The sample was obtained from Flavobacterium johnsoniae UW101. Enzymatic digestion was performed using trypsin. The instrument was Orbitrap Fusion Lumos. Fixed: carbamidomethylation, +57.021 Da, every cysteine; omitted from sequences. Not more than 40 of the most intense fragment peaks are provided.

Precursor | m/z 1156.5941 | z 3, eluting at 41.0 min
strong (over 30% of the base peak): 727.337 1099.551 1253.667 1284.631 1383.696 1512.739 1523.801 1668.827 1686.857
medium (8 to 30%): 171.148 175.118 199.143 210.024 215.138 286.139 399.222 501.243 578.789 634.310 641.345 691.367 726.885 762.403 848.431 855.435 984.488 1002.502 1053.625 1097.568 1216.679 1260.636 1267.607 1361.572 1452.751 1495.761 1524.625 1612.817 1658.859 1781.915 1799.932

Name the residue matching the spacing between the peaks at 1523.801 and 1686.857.
The observed gap, 163.056, agrees with the residue mass of tyrosine (Y), 163.063.

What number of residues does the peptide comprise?
30 amino acid residues.

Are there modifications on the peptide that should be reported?
No.

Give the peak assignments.
175.118 y1 | 286.139 int. GVE | 399.222 b4 | 501.243 y3 | 578.789 y9(2+) | 634.310 y10-NH3(2+) | 641.345 b6 | 691.367 b12(2+) | 726.885 b13(2+) | 727.337 y5 | 762.403 b14(2+) | 855.435 y6 | 984.488 y7-H2O | 1002.502 y7 | 1099.551 y8 | 1253.667 b11 | 1267.607 y10-NH3 | 1284.631 y10 | 1383.696 y11 | 1452.751 b13 | 1512.739 y12 | 1523.801 b14 | 1658.859 a15 | 1668.827 y14 | 1686.857 b15 | 1781.915 y15 | 1799.932 b16

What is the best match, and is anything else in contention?
LGVELEVLREDQAAYIGVEVQGPFKPEYYR
Probability correct: 99%
Close rivals: none in contention

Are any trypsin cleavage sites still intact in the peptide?
1, namely after R9.

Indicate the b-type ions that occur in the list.
b4, b6, b11, b12, b13, b14, b15 and b16.

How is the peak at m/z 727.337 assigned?
At m/z 727.337: y5, corresponding to the last 5 residues (PEYYR), charge 1+.